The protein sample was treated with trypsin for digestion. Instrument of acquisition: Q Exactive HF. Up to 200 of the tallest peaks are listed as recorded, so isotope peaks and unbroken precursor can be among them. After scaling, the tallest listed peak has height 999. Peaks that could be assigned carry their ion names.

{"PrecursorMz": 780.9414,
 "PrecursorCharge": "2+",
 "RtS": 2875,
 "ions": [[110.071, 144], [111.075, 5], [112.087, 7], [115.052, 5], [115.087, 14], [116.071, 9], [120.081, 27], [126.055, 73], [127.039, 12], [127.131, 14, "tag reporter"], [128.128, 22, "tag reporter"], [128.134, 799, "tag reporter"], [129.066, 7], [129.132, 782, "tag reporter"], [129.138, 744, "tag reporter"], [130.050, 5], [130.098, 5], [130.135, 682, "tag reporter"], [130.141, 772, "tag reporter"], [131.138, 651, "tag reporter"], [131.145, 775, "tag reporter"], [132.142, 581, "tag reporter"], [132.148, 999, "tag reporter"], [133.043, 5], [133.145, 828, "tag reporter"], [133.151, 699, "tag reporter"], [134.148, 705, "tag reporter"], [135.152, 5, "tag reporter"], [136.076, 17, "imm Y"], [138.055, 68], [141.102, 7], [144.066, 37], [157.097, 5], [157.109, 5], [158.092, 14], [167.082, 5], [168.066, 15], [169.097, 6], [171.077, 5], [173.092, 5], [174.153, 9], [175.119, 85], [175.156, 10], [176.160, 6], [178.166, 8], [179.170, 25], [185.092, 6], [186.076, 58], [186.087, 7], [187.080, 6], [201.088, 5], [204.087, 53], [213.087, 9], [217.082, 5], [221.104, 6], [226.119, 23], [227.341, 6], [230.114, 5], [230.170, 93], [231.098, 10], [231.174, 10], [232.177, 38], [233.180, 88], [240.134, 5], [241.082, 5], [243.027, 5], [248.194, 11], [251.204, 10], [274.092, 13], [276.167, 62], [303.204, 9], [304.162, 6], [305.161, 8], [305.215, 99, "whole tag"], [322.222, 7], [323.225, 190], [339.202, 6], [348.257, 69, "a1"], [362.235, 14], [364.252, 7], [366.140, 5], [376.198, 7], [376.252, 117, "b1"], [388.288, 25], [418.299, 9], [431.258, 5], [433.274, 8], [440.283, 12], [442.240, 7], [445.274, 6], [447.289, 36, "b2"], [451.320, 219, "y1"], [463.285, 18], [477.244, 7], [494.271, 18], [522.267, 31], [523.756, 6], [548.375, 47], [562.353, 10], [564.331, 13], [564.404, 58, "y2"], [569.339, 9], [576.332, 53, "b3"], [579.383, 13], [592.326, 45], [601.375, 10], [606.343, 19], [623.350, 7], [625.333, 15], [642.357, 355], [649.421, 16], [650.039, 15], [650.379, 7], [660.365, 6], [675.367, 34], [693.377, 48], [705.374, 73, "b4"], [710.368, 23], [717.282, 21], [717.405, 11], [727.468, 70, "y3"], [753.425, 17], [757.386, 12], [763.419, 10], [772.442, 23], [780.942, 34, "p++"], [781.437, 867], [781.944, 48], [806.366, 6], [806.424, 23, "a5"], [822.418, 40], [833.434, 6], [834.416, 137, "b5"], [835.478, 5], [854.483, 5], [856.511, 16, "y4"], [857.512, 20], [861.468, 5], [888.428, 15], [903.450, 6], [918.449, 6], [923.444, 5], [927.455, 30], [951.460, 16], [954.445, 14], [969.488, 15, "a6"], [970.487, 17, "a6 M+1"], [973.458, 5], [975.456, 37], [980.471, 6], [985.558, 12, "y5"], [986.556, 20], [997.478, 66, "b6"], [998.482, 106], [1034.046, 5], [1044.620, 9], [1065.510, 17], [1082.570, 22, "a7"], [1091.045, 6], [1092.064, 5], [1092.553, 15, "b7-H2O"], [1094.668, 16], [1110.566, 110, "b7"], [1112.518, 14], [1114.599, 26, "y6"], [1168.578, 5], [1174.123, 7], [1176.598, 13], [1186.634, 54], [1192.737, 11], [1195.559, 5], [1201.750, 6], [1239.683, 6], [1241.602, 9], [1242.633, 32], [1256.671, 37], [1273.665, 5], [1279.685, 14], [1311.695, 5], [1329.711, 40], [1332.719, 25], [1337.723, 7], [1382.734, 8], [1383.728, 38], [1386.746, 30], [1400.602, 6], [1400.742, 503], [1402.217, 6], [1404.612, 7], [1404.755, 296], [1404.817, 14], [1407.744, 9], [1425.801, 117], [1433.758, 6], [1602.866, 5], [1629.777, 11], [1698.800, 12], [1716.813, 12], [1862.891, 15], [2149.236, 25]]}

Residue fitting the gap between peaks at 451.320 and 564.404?
The step is 113.084; leucine or isoleucine (L/I) has residue mass 113.084 and matches it.

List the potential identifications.
(+304.21)-AAQ(+0.98)EEYIK(+304.21)
Probability correct: 0.99

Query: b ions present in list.
b1, b2, b3, b4, b5, b6 and b7.

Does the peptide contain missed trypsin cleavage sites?
No missed sites.

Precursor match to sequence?
Calculated m/z: 780.9419; error: -0.6 ppm.